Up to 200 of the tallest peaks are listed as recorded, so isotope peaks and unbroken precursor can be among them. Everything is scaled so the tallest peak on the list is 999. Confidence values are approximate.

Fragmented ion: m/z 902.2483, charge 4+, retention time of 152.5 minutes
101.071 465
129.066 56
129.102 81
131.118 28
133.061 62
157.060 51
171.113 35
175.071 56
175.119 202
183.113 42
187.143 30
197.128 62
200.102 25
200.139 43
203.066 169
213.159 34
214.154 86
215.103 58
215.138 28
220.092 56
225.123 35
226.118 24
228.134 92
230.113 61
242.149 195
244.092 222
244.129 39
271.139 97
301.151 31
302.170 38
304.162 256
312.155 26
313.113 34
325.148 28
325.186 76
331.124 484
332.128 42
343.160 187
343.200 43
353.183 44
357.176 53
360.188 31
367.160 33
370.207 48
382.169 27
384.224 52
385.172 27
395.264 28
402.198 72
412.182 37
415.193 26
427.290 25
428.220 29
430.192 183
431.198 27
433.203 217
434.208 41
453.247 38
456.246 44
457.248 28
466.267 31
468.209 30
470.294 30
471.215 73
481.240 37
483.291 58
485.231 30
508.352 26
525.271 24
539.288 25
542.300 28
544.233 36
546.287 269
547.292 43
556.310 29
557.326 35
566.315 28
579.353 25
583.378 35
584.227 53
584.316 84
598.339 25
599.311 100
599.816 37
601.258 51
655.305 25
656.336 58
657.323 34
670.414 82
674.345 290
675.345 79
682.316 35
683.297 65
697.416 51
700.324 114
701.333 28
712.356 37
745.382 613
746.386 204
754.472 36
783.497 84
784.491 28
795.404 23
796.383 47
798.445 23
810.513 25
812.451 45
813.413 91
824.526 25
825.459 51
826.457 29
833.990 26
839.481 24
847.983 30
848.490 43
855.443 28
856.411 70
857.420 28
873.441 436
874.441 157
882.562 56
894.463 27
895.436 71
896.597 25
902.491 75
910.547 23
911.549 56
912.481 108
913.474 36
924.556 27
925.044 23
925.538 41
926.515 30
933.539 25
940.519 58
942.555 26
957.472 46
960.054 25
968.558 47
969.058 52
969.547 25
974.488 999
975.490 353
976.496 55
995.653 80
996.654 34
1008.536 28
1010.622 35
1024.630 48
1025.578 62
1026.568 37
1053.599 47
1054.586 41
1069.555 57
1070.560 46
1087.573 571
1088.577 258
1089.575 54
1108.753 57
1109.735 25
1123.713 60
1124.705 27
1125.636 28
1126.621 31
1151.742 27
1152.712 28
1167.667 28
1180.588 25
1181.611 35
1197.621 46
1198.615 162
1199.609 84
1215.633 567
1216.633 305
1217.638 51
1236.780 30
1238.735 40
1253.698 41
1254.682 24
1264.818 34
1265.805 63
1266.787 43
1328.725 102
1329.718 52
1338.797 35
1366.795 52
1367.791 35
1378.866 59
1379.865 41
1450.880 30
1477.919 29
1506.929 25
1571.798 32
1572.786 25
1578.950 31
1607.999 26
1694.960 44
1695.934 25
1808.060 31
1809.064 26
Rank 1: SDQVNGVLVLSLLDKIIGAVDQIQLTQAQLEER
Confidence: 0.99
Alternative assignments: nothing close
Mods: none
Molecular formula: C157H269N43O53
Precursor error: -1.0 ppm
Explained intensity: 74%
Backbone bonds with an ion: 23 of 32
Protein: Caveolae-associated protein 1 (Cavin1, O54724)
Residues: 48-80
Species: Mus musculus
Measured neutral mass: 3604.964 Da
Residues the ladder does not order: S1-D2, L10-I16, G18-A19, D21-Q22
Labelled peaks: y8 (974.488), y6 (745.382), y9 (1087.573), y10 (1215.633), b3 (331.124), Q immonium (101.071), y7 (873.441), y8 isotope (975.490), y10 isotope (1216.633), y5 (674.345), y4 (546.287), y9 isotope (1088.577), y2 (304.162), int. DQ (244.092), y3 (433.203), y6 isotope (746.386), y1 (175.119), int. QI (242.149), int. DQV (343.160), b4 (430.192), b2 (203.066), y10-17 (1198.615), y7 isotope (874.441), b7 (700.324), b9 (912.481), y11 (1328.725), y10-18^2+ (599.311), int. VNG (271.139), int. QV (228.134), b8 (813.413), int. QI-28 (214.154), y10-17 isotope (1199.609), y5 isotope (675.345), a4 (402.198), y7-17 (856.411), b7-17 (683.297), int. LT-18 (197.128), int. TQ (230.113), int. VD (215.103), y5-18 (656.336), int. QIQL (483.291), y9-18 (1069.555), a2 (175.071), int. GA (129.066), y8 2nd isotope (976.496), y9 2nd isotope (1089.575), int. DQI (357.176), b6-17 (584.227), int. NGVL (384.224), b19^2+ isotope (969.058), y11 isotope (1329.718), b6 (601.258), y10 2nd isotope (1217.638), int. QIQ (370.207), b19^2+ (968.558), b8-17 (796.383), y9-18 isotope (1070.560), y10-18 (1197.621), int. VDQI (456.246), b16 (1694.960), y4 isotope (547.292), b16^2+ isotope (848.490), int. QV-28 (200.139), b3 isotope (332.128), y3 isotope (434.208), int. DK (244.129), b4-18 (412.182), y10-18^2+ isotope (599.816), b5 (544.233), int. IG (171.113), b7-18 (682.316), y5-17 (657.323), int. VL (213.159), b3-18 (313.113), y13 (1571.798), b17 (1808.060), int. TQA (301.151), b16^2+ (847.983), int. LT-28 (187.143), int. LLDK (470.294), y7-18^2+ (428.220), int. VDQI isotope (457.248), b10-17 (1008.536), int. LT (215.138), y7-17 isotope (857.420), b7 isotope (701.333), b9-18 (894.463), b4 isotope (431.198), y3-18 (415.193), b17 isotope (1809.064), y26^3+ (969.547), int. LSLL (427.290), b19-17^2+ (960.054), int. QA (200.102), b16-17^2+ (839.481), b8-18 (795.404)

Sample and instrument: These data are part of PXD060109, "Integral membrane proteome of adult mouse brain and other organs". The sample analysed here came from Mus musculus. Recorded for this sample: genotype: wild type; material: bladder; extract: integral membrane fraction (carbonate-extracted); time: adult. Digestion: trypsin.